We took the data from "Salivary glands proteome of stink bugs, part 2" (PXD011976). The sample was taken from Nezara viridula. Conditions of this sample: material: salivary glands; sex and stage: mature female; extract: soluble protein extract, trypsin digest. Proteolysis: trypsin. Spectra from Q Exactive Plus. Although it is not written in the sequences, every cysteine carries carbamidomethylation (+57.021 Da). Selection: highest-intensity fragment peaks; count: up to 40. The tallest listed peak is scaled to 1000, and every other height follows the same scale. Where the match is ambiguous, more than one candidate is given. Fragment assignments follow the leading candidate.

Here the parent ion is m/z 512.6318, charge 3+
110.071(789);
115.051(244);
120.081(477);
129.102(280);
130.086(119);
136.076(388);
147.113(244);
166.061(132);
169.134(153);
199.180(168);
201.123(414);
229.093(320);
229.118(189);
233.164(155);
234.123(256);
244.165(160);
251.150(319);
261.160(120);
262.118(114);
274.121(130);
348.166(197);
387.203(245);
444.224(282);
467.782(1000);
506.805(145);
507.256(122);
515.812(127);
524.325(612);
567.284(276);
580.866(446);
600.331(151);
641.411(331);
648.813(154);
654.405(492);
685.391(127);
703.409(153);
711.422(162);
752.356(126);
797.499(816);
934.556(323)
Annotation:
m/z 147.113: y1 +K
m/z 244.165: y2 +P
m/z 641.411: y5 +QLR
m/z 797.499: y7 +GV
m/z 934.556: y8 +H
m/z 467.782: y8++
m/z 524.325: y9++ +I
m/z 580.866: y10++ +I
m/z 654.405: y11++ +F
m/z 711.422: y12++ +N
m/z 115.051: b2 +GG
m/z 229.093: b3 +N
m/z 129.102: y1-H2O
m/z 130.086: y1-NH3
m/z 515.812: y9-NH3++
m/z 233.164: FI-CO internal
m/z 234.123: NF-CO internal
m/z 251.150: IH internal
m/z 261.160: FI internal
m/z 262.118: NF internal
m/z 110.071: Imm-H
m/z 120.081: Imm-F
Call: GGNFIIHGVQLRPK
Posterior probability: 99%
Mods: none; Chemical formula: C70H114N22O17; Theoretical neutral mass: 1534.8732 Da; Precursor error: +0.2 ppm; Cleavages seen: 9 of 13; Protein: Tripeptidyl-peptidase 2 (NEZAVI_LOCUS9684, A0A9P0HEE7); Residues: 767-780; Protein's organism: Nezara viridula; Precursor neutral mass: 1534.874 Da; Residues the ladder does not order: G8-V9, Q10-R12